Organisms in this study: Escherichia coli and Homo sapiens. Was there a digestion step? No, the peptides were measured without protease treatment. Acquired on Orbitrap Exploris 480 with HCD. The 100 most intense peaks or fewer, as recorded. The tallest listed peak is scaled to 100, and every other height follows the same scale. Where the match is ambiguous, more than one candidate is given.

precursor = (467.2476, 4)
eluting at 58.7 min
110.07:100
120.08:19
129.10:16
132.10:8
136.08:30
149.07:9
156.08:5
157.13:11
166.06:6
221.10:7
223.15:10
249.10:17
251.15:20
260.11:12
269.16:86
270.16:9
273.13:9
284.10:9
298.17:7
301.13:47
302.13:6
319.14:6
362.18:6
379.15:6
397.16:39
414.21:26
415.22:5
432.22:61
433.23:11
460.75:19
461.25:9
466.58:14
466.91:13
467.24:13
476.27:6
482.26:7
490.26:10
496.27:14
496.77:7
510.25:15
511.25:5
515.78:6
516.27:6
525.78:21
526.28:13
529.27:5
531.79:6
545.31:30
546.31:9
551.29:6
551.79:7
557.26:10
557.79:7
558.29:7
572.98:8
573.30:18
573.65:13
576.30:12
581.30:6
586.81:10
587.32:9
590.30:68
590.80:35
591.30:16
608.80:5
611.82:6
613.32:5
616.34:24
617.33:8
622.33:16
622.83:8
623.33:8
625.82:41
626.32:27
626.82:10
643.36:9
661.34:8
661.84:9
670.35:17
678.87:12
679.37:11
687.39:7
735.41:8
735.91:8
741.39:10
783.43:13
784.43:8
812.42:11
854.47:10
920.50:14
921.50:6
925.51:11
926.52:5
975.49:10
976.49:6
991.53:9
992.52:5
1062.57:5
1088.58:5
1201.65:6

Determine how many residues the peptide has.
A total of 16 residues.

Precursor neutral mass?
That works out to 1864.961 Da: (m/z − 1.00728) × 4.

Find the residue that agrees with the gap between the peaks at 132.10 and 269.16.
Delta = 137.06; match: histidine (H) (residue mass 137.06).

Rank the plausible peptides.
MQHLIAREAEAAIYHL [very strong]

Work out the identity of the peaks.
110.07 = H immonium, 132.10 = y_1, 136.08 = Y immonium, 251.15 = y_2-H2O, 260.11 = b_2, 269.16 = y_2, 270.16 = y_2 13C, 301.13 = int. YH, 302.13 = int. YH 13C, 379.15 = b_3-H2O, 397.16 = b_3, 414.21 = y_3-H2O, 415.22 = y_3-H2O 13C, 432.22 = y_3, 433.23 = y_3 13C, 490.26 = b_8++, 510.25 = b_4, 511.25 = b_4 13C, 525.78 = b_9++, 526.28 = b_9++ 13C, 545.31 = y_4, 546.31 = y_4 13C, 581.30 = b_10-H2O++, 586.81 = y_10++, 587.32 = y_10++ 13C, 590.30 = b_10++, 590.80 = b_10++ 13C, 613.32 = y_11-H2O++, 616.34 = y_5, 622.33 = y_11++, 622.83 = y_11++ 13C, 623.33 = y_11++ 13C2, 625.82 = b_11++, 626.32 = b_11++ 13C, 661.34 = b_12++, 661.84 = b_12++ 13C, 670.35 = y_12-NH3++, 678.87 = y_12++, 679.37 = y_12++ 13C, 687.39 = y_6, 735.41 = y_13++, 735.91 = y_13++ 13C

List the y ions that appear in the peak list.
y1, y2, y3, y4, y5, y6, y10, y11, y12 and y13.

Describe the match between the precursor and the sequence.
The calculated m/z comes out at 467.2477, for an error of -0.3 ppm.

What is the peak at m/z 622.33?
m/z 622.33 represents y_11++, namely the last 11 residues (AREAEAAIYHL), charge 2+.

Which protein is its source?
Pyruvate kinase PKM (PKM, P14618, Homo sapiens), residues 377 to 392.